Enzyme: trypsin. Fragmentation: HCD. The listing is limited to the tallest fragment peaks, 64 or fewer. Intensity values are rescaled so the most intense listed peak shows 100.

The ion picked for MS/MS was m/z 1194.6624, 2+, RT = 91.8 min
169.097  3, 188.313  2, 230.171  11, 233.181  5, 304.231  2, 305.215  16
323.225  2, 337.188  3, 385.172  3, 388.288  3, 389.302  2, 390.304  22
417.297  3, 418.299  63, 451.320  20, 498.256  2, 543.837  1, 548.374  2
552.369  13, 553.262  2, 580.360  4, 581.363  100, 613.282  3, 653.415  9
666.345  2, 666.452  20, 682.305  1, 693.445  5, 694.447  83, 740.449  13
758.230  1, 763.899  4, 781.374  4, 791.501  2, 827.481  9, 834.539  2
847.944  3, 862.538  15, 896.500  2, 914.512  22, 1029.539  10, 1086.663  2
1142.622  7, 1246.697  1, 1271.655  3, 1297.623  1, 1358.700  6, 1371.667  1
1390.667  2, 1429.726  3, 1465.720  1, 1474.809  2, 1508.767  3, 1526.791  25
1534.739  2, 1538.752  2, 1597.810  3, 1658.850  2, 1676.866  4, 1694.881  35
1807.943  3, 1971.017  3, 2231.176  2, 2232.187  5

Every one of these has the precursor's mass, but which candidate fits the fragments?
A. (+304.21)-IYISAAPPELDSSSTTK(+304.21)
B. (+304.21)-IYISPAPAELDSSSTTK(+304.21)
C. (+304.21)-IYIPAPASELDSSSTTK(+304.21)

Choice C, (+304.21)-IYIPAPASELDSSSTTK(+304.21).

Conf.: very high
Ions assigned: 451.320 y1; 552.369 y2; 653.415 y3; 740.449 y4; 827.481 y5; 914.512 y6; 1029.539 y7; 1142.622 y8; 1271.655 y9; 1358.700 y10; 1429.726 y11; 1526.791 y12; 763.899 y12^2+; 1694.881 y14; 847.944 y14^2+; 1971.017 y16; 418.299 b1; 581.363 b2; 694.447 b3; 791.501 b4; 862.538 b5; 1246.697 b9; 1474.809 b11; 896.500 y6-18; 1508.767 y12-18; 1676.866 y14-18; 390.304 a1; 666.452 a3; 834.539 a5; 169.097 internal PA; 337.188 internal PAPA; 385.172 internal PASE; 498.256 internal PASEL; 553.262 internal PAPASE; 613.282 internal PASELD; 305.215 whole tag